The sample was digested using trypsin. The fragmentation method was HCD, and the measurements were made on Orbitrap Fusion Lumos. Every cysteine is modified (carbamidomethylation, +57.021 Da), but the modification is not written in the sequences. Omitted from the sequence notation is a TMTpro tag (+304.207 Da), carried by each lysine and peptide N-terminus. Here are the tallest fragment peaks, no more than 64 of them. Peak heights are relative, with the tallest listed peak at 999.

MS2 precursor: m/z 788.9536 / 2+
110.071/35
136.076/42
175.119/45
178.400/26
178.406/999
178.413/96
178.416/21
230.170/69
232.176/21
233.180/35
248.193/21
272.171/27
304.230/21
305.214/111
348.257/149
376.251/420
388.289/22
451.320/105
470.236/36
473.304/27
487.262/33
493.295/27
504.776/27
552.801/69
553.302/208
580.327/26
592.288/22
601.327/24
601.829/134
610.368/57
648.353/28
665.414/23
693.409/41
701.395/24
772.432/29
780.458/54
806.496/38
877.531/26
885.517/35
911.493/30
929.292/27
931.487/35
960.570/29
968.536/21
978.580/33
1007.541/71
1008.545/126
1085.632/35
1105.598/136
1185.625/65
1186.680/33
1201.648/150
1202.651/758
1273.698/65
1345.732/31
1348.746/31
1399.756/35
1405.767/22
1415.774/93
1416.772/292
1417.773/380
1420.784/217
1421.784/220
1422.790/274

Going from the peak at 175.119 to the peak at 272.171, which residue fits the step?
Between the peaks lies a gap of 97.052, matching proline (P), for which the residue mass is 97.053.

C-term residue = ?
Arginine (R)

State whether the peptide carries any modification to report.
No, none.

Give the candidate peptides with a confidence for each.
APPPGGWPLQPR
How sure: very strong, 98%

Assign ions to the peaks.
y1 175.119, y2 272.171, cleaved tag 305.214, a1 348.257, b1 376.251, b2 473.304, y10^2 552.801, y11^2 601.327, y5 610.368, y9 1007.541, y11 1201.648

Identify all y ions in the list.
y1, y2, y5, y9, y10 and y11.

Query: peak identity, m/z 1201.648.
m/z: 1201.648 | Ion: y11 | Description: the last 11 residues (PPPGGWPLQPR), charge 1+

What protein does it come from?
Zinc finger matrin-type protein 5 (ZMAT5, Q9UDW3), residues 155 to 166.